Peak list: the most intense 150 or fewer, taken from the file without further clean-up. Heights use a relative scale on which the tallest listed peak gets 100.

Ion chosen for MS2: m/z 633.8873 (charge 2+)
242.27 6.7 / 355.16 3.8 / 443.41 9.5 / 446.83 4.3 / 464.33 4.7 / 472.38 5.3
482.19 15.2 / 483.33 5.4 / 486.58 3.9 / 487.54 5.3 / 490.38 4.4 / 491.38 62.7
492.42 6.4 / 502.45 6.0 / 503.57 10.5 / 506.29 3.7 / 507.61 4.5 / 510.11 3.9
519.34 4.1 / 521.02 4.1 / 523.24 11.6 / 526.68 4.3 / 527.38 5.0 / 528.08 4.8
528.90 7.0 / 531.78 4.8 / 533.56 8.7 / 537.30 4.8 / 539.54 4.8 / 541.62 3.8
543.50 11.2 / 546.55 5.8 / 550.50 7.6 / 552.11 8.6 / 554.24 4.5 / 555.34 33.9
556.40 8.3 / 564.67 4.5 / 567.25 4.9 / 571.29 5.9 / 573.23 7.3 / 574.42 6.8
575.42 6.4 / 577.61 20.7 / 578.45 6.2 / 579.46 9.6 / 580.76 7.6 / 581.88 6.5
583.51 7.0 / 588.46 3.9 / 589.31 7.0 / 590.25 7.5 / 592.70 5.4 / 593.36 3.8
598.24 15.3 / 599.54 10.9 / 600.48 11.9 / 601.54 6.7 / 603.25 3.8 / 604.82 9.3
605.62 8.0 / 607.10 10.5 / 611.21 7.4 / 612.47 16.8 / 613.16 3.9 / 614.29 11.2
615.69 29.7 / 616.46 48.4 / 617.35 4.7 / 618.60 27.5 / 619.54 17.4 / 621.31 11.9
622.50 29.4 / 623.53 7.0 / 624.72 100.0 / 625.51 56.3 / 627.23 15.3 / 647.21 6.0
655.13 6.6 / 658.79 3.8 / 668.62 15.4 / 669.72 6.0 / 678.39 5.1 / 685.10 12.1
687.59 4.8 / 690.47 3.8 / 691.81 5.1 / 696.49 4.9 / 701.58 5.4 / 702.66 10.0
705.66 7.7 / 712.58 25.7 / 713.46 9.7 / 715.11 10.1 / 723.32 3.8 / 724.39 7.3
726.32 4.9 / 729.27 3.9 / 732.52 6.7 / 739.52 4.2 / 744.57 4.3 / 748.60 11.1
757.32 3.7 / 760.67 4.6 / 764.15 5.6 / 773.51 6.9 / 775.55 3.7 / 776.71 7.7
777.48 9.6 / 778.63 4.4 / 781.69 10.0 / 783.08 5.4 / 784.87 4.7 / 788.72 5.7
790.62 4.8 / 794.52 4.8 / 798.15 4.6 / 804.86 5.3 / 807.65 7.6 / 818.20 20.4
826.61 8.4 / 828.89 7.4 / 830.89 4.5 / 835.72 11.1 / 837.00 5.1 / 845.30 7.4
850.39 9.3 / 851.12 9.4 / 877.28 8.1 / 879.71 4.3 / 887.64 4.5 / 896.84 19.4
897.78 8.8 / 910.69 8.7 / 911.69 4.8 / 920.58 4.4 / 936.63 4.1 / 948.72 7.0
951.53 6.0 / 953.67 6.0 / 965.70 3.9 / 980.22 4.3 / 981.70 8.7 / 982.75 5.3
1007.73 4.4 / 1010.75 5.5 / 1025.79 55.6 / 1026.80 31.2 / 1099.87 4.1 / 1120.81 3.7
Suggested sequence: LKEDLLPTPIK
Estimated confidence: 99%
Other candidates: none found
PTMs: none
Mass error: +0.4 ppm
Matched intensity: 25%
Observed mass: 1265.760 Da
Marked peaks: y5 = 555.34, y5 iso1 = 556.40, y10++ = 577.61, b5 = 599.54, prec-H2O++ = 624.72, y6 = 668.62, y6 iso1 = 669.72, b6 = 712.58, b6 iso1 = 713.46, y7 = 781.69, y8-NH3 = 879.71, y8 = 896.84, y8 iso1 = 897.78, b8 = 910.69, b8 iso1 = 911.69, y9 = 1025.79, y9 iso1 = 1026.80, b10 = 1120.81

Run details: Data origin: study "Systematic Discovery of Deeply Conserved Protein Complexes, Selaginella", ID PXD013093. The biological material was derived from Selaginella moellendorffii. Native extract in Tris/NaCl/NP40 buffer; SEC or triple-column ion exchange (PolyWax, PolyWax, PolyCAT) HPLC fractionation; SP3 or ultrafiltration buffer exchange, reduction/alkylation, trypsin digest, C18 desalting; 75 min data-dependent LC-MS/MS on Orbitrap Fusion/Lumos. Protein cleavage by trypsin. The instrument in this experiment was Orbitrap Fusion Lumos. Fragment masses are of low resolution, good to about 0.5 m/z.